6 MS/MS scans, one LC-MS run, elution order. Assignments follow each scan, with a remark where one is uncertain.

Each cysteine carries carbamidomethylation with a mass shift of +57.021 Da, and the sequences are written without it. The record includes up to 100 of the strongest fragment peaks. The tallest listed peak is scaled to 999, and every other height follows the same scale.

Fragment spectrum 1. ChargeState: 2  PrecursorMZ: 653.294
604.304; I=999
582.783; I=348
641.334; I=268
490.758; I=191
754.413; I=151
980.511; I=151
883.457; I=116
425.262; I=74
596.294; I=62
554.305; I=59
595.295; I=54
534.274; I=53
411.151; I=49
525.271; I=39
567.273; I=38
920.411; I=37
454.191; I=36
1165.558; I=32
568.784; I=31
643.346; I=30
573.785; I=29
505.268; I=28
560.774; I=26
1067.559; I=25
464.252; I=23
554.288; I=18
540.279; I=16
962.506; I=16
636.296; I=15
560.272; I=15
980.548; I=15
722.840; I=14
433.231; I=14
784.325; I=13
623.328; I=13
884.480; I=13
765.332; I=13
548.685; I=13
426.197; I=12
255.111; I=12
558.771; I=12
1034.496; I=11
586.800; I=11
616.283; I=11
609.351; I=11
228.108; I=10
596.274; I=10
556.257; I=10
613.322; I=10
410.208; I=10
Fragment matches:
  425.262 y3
  554.305 y4
  641.334 y5
  754.413 y6
  883.457 y7
  980.511 y8
  490.758 y8 2+
  1067.559 y9
  534.274 y9 2+
  623.328 y5-H2O
  433.231 y7-H2O 2+
  962.506 y8-H2O
  525.271 y9-H2O 2+
  568.784 y10-H3PO4 2+
  454.191 b5-H3PO4
  567.273 b6-H3PO4
  920.411 b9-H3PO4
  604.304 p-H3PO4 2+
  556.257 PELSE internal
Interpretation: AS(ph)SPELSEHLR
Reliability: fair
Other candidates: ASS(ph)PELSEHLR - speculative
Too few site-determining ions to place the modification firmly.
Taxon: Homo sapiens

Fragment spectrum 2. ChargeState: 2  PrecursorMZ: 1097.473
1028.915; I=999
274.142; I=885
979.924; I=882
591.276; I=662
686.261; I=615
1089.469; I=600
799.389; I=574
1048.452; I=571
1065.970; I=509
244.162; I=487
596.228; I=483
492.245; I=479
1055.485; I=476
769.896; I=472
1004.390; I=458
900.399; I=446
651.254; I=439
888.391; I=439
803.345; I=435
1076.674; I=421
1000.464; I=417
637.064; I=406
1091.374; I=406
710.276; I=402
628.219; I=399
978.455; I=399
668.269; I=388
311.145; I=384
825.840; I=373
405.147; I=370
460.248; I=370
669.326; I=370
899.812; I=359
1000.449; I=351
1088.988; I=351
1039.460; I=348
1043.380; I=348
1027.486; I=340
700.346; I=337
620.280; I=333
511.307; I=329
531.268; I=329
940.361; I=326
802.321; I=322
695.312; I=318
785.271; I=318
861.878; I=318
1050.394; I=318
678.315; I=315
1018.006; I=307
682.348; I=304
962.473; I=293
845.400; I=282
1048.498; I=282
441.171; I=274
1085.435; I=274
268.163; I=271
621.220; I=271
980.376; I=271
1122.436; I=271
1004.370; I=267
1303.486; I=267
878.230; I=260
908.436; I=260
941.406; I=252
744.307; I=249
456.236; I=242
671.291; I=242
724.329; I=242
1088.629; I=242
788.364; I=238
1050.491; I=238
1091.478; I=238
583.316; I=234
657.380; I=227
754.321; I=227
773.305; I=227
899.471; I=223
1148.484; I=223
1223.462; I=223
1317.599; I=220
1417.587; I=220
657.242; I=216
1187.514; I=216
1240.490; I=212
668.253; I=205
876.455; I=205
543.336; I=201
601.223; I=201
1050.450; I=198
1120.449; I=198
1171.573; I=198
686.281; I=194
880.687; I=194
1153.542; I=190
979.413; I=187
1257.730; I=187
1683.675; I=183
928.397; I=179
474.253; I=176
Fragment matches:
  274.142 y3
  474.253 y5
  799.389 y8
  441.171 b4
  686.281 b7
  941.406 b10
  1122.436 y11-H2O
  668.269 b7-H2O
  1048.498 p-H3PO4 2+
Interpretation: SHSESASPSALSSS(ph)PNNLSPTG
Reliability: speculative
Other candidates: SHSESASPSALS(ph)SSPNNLSPTG - speculative; SHSESASPSALSS(ph)SPNNLSPTG - speculative
Too few site-determining ions to place the modification firmly.

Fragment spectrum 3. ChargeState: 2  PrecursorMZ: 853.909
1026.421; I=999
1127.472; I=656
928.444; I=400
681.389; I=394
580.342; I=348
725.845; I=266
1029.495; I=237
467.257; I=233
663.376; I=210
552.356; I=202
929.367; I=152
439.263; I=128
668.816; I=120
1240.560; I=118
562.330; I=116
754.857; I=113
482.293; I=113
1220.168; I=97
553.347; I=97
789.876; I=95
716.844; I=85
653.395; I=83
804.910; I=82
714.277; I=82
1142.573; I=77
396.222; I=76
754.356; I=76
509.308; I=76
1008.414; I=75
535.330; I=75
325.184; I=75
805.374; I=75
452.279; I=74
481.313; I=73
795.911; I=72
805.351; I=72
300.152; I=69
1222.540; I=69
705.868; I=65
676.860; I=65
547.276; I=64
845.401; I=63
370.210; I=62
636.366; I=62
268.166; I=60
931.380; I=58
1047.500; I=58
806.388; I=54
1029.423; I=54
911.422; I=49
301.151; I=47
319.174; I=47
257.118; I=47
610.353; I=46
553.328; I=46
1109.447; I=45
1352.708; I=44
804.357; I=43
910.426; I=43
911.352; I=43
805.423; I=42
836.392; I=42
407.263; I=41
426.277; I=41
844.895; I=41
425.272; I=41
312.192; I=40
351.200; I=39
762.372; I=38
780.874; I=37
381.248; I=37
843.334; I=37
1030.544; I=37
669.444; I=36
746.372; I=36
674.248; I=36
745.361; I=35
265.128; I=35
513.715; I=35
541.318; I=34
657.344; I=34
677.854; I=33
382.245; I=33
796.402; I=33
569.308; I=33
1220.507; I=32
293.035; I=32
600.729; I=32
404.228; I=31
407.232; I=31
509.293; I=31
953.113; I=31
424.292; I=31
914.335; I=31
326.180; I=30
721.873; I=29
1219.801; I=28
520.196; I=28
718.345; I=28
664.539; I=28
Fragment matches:
  319.174 y3
  547.276 y5
  714.277 y6
  929.367 y8
  1026.421 y9
  513.715 y9 2+
  1127.472 y10
  1240.560 y11
  725.845 y13 2+
  754.356 y14 2+
  789.876 y15 2+
  467.257 b6
  580.342 b7
  681.389 b8
  911.352 y8-H2O
  928.444 y9-H3PO4
  1008.414 y9-H2O
  1029.495 y10-H3PO4
  1109.447 y10-H2O
  1142.573 y11-H3PO4
  1222.540 y11-H2O
  668.816 y12-NH3 2+
  1352.708 y13-H3PO4
  676.860 y13-H3PO4 2+
  716.844 y13-H2O 2+
  745.361 y14-H2O 2+
  780.874 y15-H2O 2+
  562.330 b7-H2O
  663.376 b8-H2O
  439.263 a6
  653.395 a8
  804.910 p-H3PO4 2+
  844.895 p-H2O 2+
  845.401 p-NH3 2+
  268.166 GPL internal
  312.192 LTP internal
  381.248 GPLL internal
  425.272 PLLT internal
  754.857 y14 2+ M+1
Interpretation: GAAGPLLTPSQS(ph)LDGSR
Reliability: good
Other candidates: GAAGPLLTPS(ph)QSLDGSR - speculative
Too few site-determining ions to place the modification firmly.
Calculated monoisotopic mass: 1705.8036 Da
Backbone bonds with an ion: 10 of 16
Taxon: Homo sapiens

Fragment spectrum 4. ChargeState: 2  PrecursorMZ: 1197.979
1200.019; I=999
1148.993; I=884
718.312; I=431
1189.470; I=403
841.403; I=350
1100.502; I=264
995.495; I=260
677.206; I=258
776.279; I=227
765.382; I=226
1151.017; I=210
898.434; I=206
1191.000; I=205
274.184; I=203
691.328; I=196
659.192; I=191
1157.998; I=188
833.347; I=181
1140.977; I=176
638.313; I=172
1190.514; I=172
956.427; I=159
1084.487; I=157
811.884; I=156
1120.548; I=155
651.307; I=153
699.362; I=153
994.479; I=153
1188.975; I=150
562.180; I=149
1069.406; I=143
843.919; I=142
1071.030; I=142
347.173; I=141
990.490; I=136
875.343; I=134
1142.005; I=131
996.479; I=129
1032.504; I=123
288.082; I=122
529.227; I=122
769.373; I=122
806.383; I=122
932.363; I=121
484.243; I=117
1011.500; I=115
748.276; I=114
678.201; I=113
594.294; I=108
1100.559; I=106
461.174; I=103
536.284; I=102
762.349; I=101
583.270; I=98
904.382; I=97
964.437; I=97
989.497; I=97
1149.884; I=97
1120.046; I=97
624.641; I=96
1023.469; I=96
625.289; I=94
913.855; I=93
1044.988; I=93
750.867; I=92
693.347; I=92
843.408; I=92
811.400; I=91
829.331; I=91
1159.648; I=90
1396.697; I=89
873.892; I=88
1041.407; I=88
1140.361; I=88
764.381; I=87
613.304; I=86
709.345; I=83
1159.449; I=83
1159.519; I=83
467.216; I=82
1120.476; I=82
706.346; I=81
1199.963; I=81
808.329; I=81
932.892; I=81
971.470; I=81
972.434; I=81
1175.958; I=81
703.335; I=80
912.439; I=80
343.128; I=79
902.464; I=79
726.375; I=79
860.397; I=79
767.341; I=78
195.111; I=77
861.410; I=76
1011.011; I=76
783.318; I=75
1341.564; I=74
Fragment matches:
  274.184 y2
  536.284 y4
  651.307 y5
  1069.406 y17 2+
  726.375 b6
  841.403 b7
  956.427 b8
  1341.564 y11-H3PO4
  709.345 b6-NH3
  1148.993 p-H3PO4 2+
  1188.975 p-H2O 2+
  1189.470 p-NH3 2+
Interpretation: RTPEELDDS(ph)DFETEDFDVR
Reliability: good
Calculated monoisotopic mass: 2393.9537 Da
Backbone bonds with an ion: 7 of 18
Taxon: Homo sapiens

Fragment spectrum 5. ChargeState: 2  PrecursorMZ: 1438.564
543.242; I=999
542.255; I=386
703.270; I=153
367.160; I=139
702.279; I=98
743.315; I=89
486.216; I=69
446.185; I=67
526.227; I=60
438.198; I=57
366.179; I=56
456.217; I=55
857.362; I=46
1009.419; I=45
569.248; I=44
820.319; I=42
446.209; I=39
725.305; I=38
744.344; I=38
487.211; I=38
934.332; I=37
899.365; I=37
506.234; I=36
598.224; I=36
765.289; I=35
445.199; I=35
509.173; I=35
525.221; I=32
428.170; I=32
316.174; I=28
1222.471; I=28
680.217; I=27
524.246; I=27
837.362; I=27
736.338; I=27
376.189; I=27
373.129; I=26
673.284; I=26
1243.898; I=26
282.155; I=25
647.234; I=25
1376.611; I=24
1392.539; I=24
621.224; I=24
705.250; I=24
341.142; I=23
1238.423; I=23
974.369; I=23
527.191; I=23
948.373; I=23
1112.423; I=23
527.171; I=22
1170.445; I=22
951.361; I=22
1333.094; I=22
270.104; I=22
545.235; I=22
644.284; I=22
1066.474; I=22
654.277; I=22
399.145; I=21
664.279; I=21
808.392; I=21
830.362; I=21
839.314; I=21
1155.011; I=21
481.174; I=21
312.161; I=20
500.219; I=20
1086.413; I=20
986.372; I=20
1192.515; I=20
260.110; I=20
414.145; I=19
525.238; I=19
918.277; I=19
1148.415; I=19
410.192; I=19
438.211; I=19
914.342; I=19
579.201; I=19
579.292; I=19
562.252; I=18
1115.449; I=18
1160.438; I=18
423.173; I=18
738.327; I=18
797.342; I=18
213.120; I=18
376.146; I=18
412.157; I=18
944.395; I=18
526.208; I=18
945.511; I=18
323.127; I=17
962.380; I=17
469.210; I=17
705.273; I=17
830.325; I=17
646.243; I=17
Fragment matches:
  446.185 y5
  703.270 y7
  962.380 y9
  373.129 b4
  486.216 b5
  543.242 b6
  743.315 b8
  857.362 b10
  944.395 b11
  1222.471 b13
  428.170 y5-H2O
  526.208 y6-NH3
  525.238 b6-H2O
  654.277 b7-H2O
  725.305 b8-H2O
  341.142 PGN(deam)A internal
  367.160 PPGN(deam) internal
  438.198 PPGN(deam)A internal
  509.173 TM(ox)EM internal
Interpretation: DGAELGEAGGST(ph)PNTVTM(ox)EMQCPPGN(deam)AS at M+1
Reliability: tentative
Other candidates: DGAELGEAGGSTPNTVT(ph)M(ox)EMQCPPGNAS at M+2 - speculative; DGAELGEAGGST(ph)PNTVTMEM(ox)QCPPGNAS at M+2 - speculative; DGAELGEAGGST(ph)PNTVTM(ox)EMQCPPGNAS at M+2 - speculative

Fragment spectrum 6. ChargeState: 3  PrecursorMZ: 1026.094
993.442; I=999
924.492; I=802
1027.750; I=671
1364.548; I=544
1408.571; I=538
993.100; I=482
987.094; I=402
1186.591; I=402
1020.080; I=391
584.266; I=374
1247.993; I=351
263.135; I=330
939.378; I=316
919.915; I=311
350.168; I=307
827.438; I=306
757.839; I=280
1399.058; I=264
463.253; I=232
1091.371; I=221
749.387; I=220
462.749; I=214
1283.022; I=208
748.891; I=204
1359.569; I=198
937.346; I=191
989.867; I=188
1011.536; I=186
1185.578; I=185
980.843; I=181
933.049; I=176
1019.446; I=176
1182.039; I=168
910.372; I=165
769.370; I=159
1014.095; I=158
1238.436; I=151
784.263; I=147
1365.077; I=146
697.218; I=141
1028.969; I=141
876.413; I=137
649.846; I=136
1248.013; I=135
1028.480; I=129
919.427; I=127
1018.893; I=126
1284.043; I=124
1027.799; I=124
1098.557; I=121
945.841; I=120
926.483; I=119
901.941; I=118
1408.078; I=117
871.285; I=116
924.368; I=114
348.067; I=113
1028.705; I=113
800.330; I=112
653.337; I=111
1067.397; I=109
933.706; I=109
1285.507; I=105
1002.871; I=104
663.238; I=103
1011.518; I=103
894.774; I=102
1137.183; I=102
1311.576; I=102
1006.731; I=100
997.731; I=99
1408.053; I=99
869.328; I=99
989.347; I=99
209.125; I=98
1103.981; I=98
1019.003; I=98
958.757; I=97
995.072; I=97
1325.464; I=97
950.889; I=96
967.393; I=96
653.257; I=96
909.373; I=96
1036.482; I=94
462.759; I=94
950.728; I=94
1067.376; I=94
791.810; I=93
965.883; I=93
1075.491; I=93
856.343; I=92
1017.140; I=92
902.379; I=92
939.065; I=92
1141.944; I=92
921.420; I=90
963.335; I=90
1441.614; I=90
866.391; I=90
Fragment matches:
  827.438 y7
  924.492 y8
  462.749 y8 2+
  1011.536 y9
  1098.557 y10
  1185.578 y11
  649.846 y12 2+
  748.891 y14 2+
  919.427 y17 2+
  697.218 b7
  784.263 b8
  871.285 b9
  1091.371 b11
  1238.436 b12
  1325.464 b13
  993.100 p-H3PO4 3+
  1020.080 p-NH3 3+
  463.253 y8 2+ M+1
  749.387 y14 2+ M+1
  993.442 p-H3PO4 3+ M+1
  1186.591 y11 M+1
Interpretation: SSMSSCGSSGYFSSS(ph)PTLSSSPPVLCNPK at M+1
Reliability: tentative
Other candidates: SSMSSCGSSGYFSS(ph)SPTLSSSPPVLCNPK at M+1 - speculative
Too few site-determining ions to place the modification firmly.
Taxon: Homo sapiens

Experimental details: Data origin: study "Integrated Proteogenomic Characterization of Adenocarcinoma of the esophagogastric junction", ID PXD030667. The analysed material came from Homo sapiens. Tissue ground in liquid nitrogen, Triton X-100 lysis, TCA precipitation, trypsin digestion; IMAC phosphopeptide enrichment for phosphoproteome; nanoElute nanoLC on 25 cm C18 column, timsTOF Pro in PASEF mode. The proteins had been digested by trypsin.